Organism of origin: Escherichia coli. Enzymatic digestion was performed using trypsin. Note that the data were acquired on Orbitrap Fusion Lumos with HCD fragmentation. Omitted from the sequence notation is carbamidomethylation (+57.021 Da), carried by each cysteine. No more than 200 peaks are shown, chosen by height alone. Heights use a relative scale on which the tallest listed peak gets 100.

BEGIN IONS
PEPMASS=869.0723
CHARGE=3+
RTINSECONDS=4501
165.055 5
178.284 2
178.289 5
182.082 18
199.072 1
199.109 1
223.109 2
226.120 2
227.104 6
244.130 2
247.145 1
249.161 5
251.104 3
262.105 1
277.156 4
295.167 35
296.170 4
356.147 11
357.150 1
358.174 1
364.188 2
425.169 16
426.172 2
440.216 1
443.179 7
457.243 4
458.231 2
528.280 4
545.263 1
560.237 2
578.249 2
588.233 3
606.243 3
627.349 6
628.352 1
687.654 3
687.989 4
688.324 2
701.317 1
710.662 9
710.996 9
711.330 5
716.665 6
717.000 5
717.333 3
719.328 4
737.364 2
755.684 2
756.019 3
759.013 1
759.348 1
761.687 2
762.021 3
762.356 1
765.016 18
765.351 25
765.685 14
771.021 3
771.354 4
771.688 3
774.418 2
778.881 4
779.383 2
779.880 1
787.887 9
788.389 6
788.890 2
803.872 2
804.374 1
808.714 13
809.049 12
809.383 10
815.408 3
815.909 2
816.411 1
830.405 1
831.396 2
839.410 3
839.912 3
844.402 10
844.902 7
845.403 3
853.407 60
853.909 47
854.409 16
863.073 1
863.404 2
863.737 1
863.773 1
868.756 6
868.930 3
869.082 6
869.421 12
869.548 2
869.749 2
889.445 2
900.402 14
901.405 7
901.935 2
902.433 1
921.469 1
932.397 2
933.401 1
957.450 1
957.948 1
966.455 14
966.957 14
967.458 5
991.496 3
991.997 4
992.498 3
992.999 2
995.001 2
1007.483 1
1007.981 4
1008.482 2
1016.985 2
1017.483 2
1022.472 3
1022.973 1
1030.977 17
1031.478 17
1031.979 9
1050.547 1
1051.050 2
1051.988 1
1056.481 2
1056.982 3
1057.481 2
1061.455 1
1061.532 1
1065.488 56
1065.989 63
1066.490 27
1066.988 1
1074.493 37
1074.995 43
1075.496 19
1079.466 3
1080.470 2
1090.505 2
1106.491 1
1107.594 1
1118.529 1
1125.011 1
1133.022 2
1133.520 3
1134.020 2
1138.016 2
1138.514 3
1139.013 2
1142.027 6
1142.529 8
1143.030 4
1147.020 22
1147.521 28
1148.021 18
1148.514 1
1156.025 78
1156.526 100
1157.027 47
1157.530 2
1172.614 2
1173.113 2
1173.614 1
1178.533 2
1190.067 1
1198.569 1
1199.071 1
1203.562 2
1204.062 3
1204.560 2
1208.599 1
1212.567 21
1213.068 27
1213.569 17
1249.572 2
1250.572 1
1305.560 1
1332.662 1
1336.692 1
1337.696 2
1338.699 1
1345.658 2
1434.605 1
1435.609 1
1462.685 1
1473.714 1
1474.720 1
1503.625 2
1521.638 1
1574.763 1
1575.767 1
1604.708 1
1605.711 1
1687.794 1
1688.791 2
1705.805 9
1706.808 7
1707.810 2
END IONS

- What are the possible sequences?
  DKNVAVFDTAFHQTMPEESYLY
Assignment confidence: 0.99
Other candidates: none close

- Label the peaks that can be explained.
  182.08 y1; 295.17 y2; 458.23 y3; 545.26 y4; 900.40 y7; 244.13 b2; 358.17 b3; 457.24 b4; 528.28 b5; 627.35 b6; 774.42 b7; 889.45 b8; 1061.53 b10; 1208.60 b11; 1345.66 b12; 1473.71 b13; 737.36 b13^2+; 1574.76 b14; 787.89 b14^2+; 1705.81 b15; 853.41 b15^2+; 901.94 b16^2+; 966.46 b17^2+; 1030.98 b18^2+; 1074.49 b19^2+; 1156.03 b20^2+; 1212.57 b21^2+; 277.16 y2-H2O; 226.12 b2-H2O; 227.10 b2-NH3; 440.22 b4-NH3; 778.88 b14-H2O^2+; 1687.79 b15-H2O; 1688.79 b15-NH3; 844.40 b15-H2O^2+; 957.45 b17-H2O^2+; 1022.47 b18-NH3^2+; 1065.49 b19-H2O^2+; 1147.02 b20-H2O^2+; 1203.56 b21-H2O^2+; 863.07 prec-H2O^3+; 223.11 SY-CO internal; 247.15 VF internal; 251.10 SY internal; 356.15 PEE internal; 364.19 SYL internal; 443.18 PEES internal; 606.24 PEESY internal; 719.33 PEESYL internal; 296.17 y2 isotope; 357.15 PEE internal isotope; 628.35 b6 isotope; 779.38 b14-H2O^2+ isotope; 779.88 b14-H2O^2+ 2nd isotope; 788.39 b14^2+ isotope; 788.89 b14^2+ 2nd isotope; 844.90 b15-H2O^2+ isotope; 845.40 b15-H2O^2+ 2nd isotope; 853.91 b15^2+ isotope; 854.41 b15^2+ 2nd isotope; 863.40 prec-H2O^3+ isotope; 863.74 prec-H2O^3+ 2nd isotope; 901.41 y7 isotope; 902.43 b16^2+ isotope; 957.95 b17-H2O^2+ isotope; 966.96 b17^2+ isotope; 967.46 b17^2+ 2nd isotope; 1022.97 b18-NH3^2+ isotope; 1031.48 b18^2+ isotope; 1031.98 b18^2+ 2nd isotope; 1065.99 b19-H2O^2+ isotope; 1066.49 b19-H2O^2+ 2nd isotope; 1066.99 b19-H2O^2+ 3rd isotope; 1075.00 b19^2+ isotope; 1075.50 b19^2+ 2nd isotope; 1147.52 b20-H2O^2+ isotope; 1148.02 b20-H2O^2+ 2nd isotope; 1148.51 b20-H2O^2+ 3rd isotope; 1156.53 b20^2+ isotope; 1157.03 b20^2+ 2nd isotope; 1157.53 b20^2+ 3rd isotope; 1204.06 b21-H2O^2+ isotope; 1204.56 b21-H2O^2+ 2nd isotope; 1213.07 b21^2+ isotope; 1213.57 b21^2+ 2nd isotope; 1474.72 b13 isotope; 1575.77 b14 isotope; 1706.81 b15 isotope; 1707.81 b15 2nd isotope